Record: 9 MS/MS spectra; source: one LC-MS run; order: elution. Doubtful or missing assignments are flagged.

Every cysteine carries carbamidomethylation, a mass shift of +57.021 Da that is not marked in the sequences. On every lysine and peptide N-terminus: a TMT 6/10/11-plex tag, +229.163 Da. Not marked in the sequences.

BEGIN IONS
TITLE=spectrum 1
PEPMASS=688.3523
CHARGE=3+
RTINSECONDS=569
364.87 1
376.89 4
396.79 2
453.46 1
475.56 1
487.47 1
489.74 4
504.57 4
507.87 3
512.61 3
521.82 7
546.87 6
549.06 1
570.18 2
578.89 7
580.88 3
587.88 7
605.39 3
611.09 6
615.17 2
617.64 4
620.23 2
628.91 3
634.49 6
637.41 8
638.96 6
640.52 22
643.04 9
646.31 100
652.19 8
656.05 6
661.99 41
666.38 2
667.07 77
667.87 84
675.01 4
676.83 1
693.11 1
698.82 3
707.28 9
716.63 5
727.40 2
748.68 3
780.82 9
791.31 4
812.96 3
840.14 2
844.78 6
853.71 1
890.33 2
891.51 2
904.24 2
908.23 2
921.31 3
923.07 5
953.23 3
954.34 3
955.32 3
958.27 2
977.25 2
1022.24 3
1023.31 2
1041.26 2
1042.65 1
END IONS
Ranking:
  RM[Oxidation]EELHNQEM[Oxidation]QK	strong
Formula: C79[13C]8H145N23[15N]2O28S2
Monoisotopic mass: 2062.0341 Da
Explained intensity: 12%
Cleavages seen: 4 of 11
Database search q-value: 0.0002
Source protein: Splicing factor, proline- and glutamine-rich (SFPQ, P23246)
Fragment matches: b3 661.99, b9^2 707.28, b10^2 780.82, b4 791.31

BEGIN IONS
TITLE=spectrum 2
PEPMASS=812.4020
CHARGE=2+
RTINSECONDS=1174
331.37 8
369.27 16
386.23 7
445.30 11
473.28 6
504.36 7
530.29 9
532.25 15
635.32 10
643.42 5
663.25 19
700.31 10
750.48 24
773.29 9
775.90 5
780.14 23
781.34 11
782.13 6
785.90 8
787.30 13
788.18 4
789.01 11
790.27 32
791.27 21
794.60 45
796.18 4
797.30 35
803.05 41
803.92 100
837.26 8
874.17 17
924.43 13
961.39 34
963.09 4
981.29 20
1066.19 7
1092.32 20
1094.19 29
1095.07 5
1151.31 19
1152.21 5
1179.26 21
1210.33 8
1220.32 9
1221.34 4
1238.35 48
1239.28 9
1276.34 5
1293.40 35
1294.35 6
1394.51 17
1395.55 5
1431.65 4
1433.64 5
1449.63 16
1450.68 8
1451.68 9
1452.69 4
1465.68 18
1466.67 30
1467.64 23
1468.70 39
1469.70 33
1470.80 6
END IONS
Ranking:
  TNSMSSSGLGSPNR	very strong
Formula: C61[13C]4H111N20[15N]O25S
Monoisotopic mass: 1622.7885 Da
Explained intensity: 46%
Cleavages seen: 12 of 13
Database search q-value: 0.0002
Source protein: CCR4-NOT transcription complex subunit 2 (CNOT2, Q9NZN8)
Fragment matches: y3 386.23, b2 445.30, y4 473.28, y5 530.29, b3 532.25, a4 635.32, y6 643.42, b4 663.25, y7 700.31, y8 787.30, y8 13C 788.18, precursor-H2O^2 803.05, b6 837.26, y9 874.17, b7 924.43, y10 961.39, b8-H2O 963.09, b8 981.29, y11 1092.32, b9 1094.19, b9 13C 1095.07, b10 1151.31, b10 13C 1152.21, y12 1179.26, b11-H2O 1220.32, b11 1238.35, b11 13C 1239.28, y13-NH3 1276.34, y13 1293.40, y13 13C 1294.35, b13-H2O 1431.65, b13 1449.63, b13 13C 1450.68

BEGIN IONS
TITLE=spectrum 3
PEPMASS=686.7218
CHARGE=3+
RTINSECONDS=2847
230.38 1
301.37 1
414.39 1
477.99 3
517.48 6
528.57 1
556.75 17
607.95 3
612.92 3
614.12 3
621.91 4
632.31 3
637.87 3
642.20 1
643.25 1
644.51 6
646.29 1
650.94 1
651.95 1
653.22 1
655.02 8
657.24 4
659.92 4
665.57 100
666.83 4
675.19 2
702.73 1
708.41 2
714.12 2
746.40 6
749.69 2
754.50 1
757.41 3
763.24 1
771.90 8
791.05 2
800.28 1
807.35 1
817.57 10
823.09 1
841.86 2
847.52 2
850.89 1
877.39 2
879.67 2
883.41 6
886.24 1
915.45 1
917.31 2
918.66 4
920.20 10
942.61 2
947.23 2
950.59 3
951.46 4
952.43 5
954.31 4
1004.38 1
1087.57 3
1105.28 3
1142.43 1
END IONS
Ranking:
  ALM[Oxidation]AAEDKYSQK	strong
Formula: C82[13C]12H155N18[15N]3O27S
Monoisotopic mass: 2057.1436 Da
Explained intensity: 9%
Cleavages seen: 4 of 11
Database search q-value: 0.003
Fragment matches: y5^2 556.75, b4 632.31, y8^2 714.12, y9^2 749.69, b11^2 841.86

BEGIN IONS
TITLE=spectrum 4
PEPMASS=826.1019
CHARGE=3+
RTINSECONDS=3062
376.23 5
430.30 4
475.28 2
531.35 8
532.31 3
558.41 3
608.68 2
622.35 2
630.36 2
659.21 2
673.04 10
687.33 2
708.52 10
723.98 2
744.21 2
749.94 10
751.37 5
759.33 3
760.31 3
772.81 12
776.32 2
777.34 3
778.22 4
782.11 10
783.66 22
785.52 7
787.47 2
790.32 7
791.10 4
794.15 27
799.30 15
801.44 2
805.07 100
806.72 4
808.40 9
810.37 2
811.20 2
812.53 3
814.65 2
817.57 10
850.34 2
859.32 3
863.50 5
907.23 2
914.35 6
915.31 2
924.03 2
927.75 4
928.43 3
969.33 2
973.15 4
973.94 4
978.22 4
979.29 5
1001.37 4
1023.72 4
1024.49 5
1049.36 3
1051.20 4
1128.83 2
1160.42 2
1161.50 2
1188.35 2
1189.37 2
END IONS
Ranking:
  KLEEEEQAM[Oxidation]YEM[Oxidation]VK	very strong
Formula: C99[13C]12H181N20[15N]3O35S2
Monoisotopic mass: 2475.2845 Da
Explained intensity: 17%
Cleavages seen: 6 of 13
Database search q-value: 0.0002
Source protein: LEM domain-containing protein 2 (LEMD2, Q8NC56)
Fragment matches: y3 622.35, b7^2 673.04, b8^2 708.52, y4 751.37, b9-H2O^2 772.81, b9^2 782.11, b3-NH3 812.53, b10^2 863.50, y5 914.35, y5 13C 915.31, b13^2 1051.20

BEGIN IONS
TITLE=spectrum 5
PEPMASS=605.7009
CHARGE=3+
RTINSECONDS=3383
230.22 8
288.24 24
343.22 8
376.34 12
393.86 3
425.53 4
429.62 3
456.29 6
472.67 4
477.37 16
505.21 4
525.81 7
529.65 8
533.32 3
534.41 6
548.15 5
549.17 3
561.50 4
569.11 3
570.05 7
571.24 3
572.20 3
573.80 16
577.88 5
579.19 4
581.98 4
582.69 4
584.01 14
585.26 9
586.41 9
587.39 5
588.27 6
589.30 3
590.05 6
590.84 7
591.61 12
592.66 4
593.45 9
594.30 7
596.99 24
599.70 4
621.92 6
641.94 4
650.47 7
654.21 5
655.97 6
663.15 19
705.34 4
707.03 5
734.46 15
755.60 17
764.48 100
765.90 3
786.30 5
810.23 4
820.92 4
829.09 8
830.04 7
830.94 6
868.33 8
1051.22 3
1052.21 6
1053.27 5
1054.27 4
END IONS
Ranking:
  KAQASLNAGLDLR	very strong
Formula: C73[13C]8H141N21[15N]2O23
Monoisotopic mass: 1814.0780 Da
Explained intensity: 32%
Cleavages seen: 6 of 12
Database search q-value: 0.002
Source protein: MOB kinase activator 3A (MOB3A, Q96BX8)
Fragment matches: y2 288.24, b6^2 529.65, b7^2 586.41, b8^2 621.92, b9^2 650.47, b10^2 707.03, b11-H2O^2 755.60, b11^2 764.48

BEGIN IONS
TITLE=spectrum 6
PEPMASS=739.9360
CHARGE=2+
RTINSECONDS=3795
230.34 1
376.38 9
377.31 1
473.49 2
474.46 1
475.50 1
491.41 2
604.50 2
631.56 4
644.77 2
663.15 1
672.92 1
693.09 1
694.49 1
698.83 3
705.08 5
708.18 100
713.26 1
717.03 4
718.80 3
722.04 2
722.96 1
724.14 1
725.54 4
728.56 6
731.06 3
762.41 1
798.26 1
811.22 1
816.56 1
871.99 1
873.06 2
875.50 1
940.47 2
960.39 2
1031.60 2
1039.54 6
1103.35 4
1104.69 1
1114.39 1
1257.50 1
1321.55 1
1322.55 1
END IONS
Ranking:
  AM[Oxidation]AGSVLLDK	strong
Formula: C59[13C]8H117N13[15N]2O19S
Monoisotopic mass: 1477.8580 Da
Explained intensity: 10%
Cleavages seen: 2 of 9
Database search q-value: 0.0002
Source protein: Cytoplasmic FMR1-interacting protein 2 (CYFIP2, Q96F07)
Fragment matches: y1 376.38, y1 13C 377.31, precursor-H2O^2 731.06, y8 1031.60, b9 1103.35

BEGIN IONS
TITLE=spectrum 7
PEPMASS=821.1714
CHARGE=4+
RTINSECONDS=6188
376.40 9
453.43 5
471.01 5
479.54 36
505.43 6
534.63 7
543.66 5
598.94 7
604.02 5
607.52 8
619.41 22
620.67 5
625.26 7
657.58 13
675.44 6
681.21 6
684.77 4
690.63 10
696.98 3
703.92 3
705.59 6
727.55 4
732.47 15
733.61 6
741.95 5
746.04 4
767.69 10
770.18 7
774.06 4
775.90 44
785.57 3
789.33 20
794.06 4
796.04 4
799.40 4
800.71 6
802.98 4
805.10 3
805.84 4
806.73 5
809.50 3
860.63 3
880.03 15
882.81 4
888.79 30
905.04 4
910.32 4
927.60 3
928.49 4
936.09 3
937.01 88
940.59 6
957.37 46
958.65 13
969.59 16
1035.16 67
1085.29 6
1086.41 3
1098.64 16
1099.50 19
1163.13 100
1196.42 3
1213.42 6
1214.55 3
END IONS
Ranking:
  DM[Oxidation]EKLDEM[Oxidation]EFNPVQQPQLNEK	very strong
Formula: C133[13C]12H232N31[15N]3O47S2
Monoisotopic mass: 3280.6564 Da
Explained intensity: 56%
Cleavages seen: 10 of 20
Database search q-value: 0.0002
Source protein: WW domain-binding protein 11 (WBP11, Q9Y2W2)
Fragment matches: y1 376.40, y6^2 479.54, y2 505.43, y3 619.41, y10^2 705.59, y4 732.47, y4 13C 733.61, y5 860.63, b10^2 880.03, b11^2 937.01, y6-NH3 940.59, y6 957.37, b13^2 1035.16, b14^2 1099.50, b15^2 1163.13

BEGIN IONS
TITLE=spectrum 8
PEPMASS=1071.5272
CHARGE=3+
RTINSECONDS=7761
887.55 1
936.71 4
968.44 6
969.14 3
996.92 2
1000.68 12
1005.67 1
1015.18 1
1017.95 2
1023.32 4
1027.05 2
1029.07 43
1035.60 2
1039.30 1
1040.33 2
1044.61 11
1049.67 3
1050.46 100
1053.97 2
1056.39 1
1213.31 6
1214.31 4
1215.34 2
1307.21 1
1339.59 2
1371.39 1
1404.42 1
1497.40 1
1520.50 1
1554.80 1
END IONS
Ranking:
  LENNM[Oxidation]LM[Oxidation]LPSVRPQDAGTYVCTATNR	weak
Fragment matches: b15^2 1000.68, y19-H2O^2 1044.61, y11 1213.31, y11 13C 1214.31

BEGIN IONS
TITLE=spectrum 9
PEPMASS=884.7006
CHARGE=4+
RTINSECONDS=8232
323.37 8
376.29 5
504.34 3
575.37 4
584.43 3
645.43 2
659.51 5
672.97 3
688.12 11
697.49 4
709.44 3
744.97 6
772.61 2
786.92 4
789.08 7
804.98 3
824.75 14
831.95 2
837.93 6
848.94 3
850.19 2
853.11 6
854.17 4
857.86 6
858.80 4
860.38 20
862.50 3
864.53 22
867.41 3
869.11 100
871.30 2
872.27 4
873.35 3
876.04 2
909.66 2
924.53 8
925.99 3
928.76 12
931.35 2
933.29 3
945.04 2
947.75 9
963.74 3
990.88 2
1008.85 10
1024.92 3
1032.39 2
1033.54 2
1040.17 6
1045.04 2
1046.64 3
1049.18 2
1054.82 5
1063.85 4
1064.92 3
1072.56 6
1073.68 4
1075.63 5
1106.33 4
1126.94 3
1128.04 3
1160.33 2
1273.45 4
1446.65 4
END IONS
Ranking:
  GLLALGDYM[Oxidation]NVQCHACIGGTNVGEDIRK	very strong
Formula: C144[13C]8H249N41[15N]2O47S3
Monoisotopic mass: 3534.7787 Da
Explained intensity: 46%
Cleavages seen: 9 of 27
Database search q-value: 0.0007
Source protein: Eukaryotic initiation factor 4A-III (EIF4A3, P38919)
Fragment matches: y1 376.29, b4 584.43, y3 645.43, y11^2 688.12, b5 697.49, y13^2 824.75, y14^2 860.38, b7 869.11, b14^2 909.66, y15^2 928.76, b15^2 945.04, y16^2 or y25^3 1008.85

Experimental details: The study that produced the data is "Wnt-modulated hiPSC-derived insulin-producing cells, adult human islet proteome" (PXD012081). Taxon: Homo sapiens. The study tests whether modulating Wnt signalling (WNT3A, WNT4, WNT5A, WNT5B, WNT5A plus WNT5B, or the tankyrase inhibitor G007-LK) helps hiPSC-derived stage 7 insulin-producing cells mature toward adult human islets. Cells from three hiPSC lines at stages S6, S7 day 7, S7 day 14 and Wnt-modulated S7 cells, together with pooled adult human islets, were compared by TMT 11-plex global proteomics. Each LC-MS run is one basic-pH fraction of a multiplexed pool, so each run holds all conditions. Recorded for this sample: run type: fraction series; material: hiPSC-derived pancreatic endocrine cells and adult pancreatic islets (mixed in TMT pool); extract: basic pH reversed-phase peptide fraction. The protein sample was treated with trypsin for digestion. These are CID spectra acquired on Orbitrap Fusion. The fragment scans are low resolution (about ±0.5 m/z).